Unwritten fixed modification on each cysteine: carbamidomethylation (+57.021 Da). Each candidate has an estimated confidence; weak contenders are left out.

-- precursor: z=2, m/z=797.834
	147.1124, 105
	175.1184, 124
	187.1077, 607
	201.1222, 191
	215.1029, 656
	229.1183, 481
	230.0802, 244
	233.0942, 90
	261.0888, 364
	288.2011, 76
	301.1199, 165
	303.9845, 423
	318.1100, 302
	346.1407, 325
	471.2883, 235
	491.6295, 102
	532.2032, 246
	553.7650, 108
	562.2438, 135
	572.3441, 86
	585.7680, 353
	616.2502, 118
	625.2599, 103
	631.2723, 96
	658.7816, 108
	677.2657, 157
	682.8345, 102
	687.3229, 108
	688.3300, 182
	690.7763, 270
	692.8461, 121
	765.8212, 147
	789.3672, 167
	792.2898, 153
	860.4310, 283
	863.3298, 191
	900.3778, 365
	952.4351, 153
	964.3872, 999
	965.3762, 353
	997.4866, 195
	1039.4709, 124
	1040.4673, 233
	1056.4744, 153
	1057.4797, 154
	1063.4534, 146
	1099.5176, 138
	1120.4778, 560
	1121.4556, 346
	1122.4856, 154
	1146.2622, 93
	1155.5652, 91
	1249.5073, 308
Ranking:
- DVMEGVTADDHMM(ox)K [low]
- DVMEGVTADDHM(ox)MK [low]
The peaks do not settle the modification site.
From protein: DBIRD complex subunit ZNF326 (ZNF326, F1MJM0); Residues: 388-401; Taxon: Bos taurus
Peak identities (best match): y8 at 964.3872, b2 at 215.1029, a2 at 187.1077, y10 at 1120.4778, b9-H2O at 900.3778, int ME at 261.0888, b3 at 346.1407, y11 at 1249.5073, int MEG at 318.1100, y12 2+ at 690.7763, b5 at 532.2032, y7 at 863.3298, int VT at 201.1222, y5 at 677.2657, y10-CH4SO M+1 at 1057.4797, y10-CH4SO at 1056.4744, y6 at 792.2898, prec-CH4SO 2+ at 765.8212, y9 at 1063.4534, y4 at 562.2438, y11-H2O 2+ at 616.2502, y12-CH4SO 2+ at 658.7816, y1 at 147.1124, y11 2+ at 625.2599, b6 at 631.2723, int ME-CO at 233.0942

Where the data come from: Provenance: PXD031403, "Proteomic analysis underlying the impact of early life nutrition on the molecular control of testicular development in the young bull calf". The sample originates from Bos taurus. Sample details: material: testes parenchyma. Proteins were subjected to digestion with trypsin. The peptide ions were fragmented by HCD; the mass spectrometer was Q Exactive.